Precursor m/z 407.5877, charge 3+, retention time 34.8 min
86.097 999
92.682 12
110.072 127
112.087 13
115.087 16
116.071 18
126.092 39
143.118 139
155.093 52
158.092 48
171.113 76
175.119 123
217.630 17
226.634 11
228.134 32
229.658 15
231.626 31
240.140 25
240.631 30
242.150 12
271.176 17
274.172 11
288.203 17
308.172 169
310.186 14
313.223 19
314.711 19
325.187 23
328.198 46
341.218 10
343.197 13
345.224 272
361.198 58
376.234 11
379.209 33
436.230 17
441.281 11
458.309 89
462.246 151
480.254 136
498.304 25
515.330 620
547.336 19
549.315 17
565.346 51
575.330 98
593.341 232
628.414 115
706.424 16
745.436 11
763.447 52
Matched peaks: 175.119 -> y1; 288.203 -> y2; 345.224 -> y3; 458.309 -> y4; 229.658 -> y4(2+); 515.330 -> y5; 628.414 -> y6; 314.711 -> y6(2+); 308.172 -> b2; 379.209 -> b3; 480.254 -> b4; 240.631 -> b4(2+); 593.341 -> b5; 706.424 -> b6; 763.447 -> b7; 158.092 -> y1-NH3; 271.176 -> y2-NH3; 328.198 -> y3-NH3; 441.281 -> y4-NH3; 498.304 -> y5-NH3; 361.198 -> b3-H2O; 462.246 -> b4-H2O; 231.626 -> b4-H2O(2+); 575.330 -> b5-H2O; 745.436 -> b7-H2O; 565.346 -> a5; 171.113 -> int LG; 228.134 -> int GLG; 242.150 -> int K[Acetyl]A; 325.187 -> int K[Acetyl]AT-H2O; 341.218 -> int LGLG; 343.197 -> int K[Acetyl]AT; 86.097 -> imm L/I; 110.072 -> imm H; 112.087 -> imm R-NH3; 126.092 -> imm K(ac)-NH3; 143.118 -> imm K(ac)
Candidate: HK[Acetyl]ATLLGLGLR
Confidence in the match: 90%
PTMs: acetylation on K2 | Chemical formula: C55H97N17O14 | Theoretical neutral mass: 1219.7401 Da | Precursor mass error: +1.0 ppm | Share of listed intensity explained: 94% | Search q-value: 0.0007

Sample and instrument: The protein sample was treated with trypsin for digestion. The spectra were recorded with HCD fragmentation.